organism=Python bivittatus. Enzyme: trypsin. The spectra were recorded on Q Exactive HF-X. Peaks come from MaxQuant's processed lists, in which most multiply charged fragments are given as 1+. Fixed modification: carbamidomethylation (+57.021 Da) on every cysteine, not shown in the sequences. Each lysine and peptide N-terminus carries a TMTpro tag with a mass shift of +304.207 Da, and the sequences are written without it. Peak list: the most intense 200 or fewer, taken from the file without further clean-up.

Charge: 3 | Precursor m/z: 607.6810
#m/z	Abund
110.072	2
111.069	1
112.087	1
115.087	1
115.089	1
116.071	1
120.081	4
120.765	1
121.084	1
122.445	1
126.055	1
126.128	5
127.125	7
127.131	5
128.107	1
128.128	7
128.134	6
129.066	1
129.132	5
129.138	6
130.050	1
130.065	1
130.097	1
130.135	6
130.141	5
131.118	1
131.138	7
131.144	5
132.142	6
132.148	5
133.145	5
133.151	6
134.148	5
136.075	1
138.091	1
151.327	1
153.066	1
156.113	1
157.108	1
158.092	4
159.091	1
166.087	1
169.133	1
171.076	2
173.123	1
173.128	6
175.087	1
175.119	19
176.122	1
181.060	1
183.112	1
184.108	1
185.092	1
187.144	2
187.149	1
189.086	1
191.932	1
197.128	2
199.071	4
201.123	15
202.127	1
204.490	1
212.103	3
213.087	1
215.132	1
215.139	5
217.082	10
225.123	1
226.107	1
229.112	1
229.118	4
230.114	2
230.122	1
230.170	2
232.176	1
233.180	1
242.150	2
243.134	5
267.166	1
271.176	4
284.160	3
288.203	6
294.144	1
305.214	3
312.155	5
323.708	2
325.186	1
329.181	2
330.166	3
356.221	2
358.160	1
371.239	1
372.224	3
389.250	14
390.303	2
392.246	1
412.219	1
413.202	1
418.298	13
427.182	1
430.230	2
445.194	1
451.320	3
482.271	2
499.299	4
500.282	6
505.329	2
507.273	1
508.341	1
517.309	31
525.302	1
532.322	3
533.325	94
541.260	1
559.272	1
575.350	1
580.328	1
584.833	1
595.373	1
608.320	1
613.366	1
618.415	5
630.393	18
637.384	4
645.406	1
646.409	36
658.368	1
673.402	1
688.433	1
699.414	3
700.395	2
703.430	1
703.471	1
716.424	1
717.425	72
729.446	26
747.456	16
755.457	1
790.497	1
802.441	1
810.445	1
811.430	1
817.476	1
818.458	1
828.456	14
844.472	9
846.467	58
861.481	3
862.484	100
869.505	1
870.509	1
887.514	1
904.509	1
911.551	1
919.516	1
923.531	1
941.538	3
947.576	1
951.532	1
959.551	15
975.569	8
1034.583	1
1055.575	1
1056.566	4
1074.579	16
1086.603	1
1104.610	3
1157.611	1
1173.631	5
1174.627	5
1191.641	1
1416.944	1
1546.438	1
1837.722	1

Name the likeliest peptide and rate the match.
LDITDLESIQTLR, 99%

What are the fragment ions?
imm. R-NH3: 112.09
reporter: 126.13
reporter: 127.13
reporter: 127.13
reporter: 128.13
reporter: 128.13
reporter: 129.13
reporter: 129.14
reporter: 130.14
reporter: 130.14
reporter: 131.14
reporter: 131.14
reporter: 132.14
reporter: 132.15
reporter: 133.15
reporter: 133.15
reporter: 134.15
y1-H2O: 157.11
y1-NH3: 158.09
int SI-CO: 173.13
y1: 175.12
y1 13C: 176.12
int SI-H2O: 183.11
int IT-CO: 187.14
int TD-CO: 189.09
int IT-H2O: 197.13
int TD-H2O: 199.07
int SI: 201.12
int SI 13C: 202.13
int QT-H2O: 212.10
int IT: 215.14
int TD: 217.08
int LE-H2O: 225.12
int DI: 229.12
int QT: 230.11
int DI 13C: 230.12
int IQ: 242.15
int LE: 243.13
y2-NH3: 271.18
y2: 288.20
intact tag: 305.21
int DIT-H2O: 312.16
int SIQ: 329.18
int DIT: 330.17
int DLE: 358.16
y3-H2O: 371.24
y3-NH3: 372.22
y3: 389.25
a1: 390.30
b1: 418.30
int SIQT: 430.23
int DITD: 445.19
y4-H2O: 499.30
y4-NH3: 500.28
a2: 505.33
y4: 517.31
b2: 533.33
y5-NH3: 613.37
a3: 618.42
y5: 630.39
b3: 646.41
y6-H2O: 699.41
y6-NH3: 700.40
y6: 717.43
b4-H2O: 729.45
b4: 747.46
y7-H2O: 828.46
b5-H2O: 844.47
y7: 846.47
b5: 862.48
y8-H2O: 941.54
a6: 947.58
y8: 959.55
b6: 975.57
y9-H2O: 1056.57
y9: 1074.58
b7-H2O: 1086.60
b7: 1104.61
y10-H2O: 1157.61
b8-H2O: 1173.63
b8-H2O 13C: 1174.63
b8: 1191.64

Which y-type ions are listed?
y1, y2, y3, y4, y5, y6, y7, y8 and y9.

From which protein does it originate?
carbonyl reductase (NADPH) (LOC103066276, A0A9F2N6T7), residues 61 to 73.

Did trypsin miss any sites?
No missed cleavages.

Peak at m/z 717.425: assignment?
That peak, m/z 717.425, is y6: the last 6 residues (SIQTLR), charge 1+.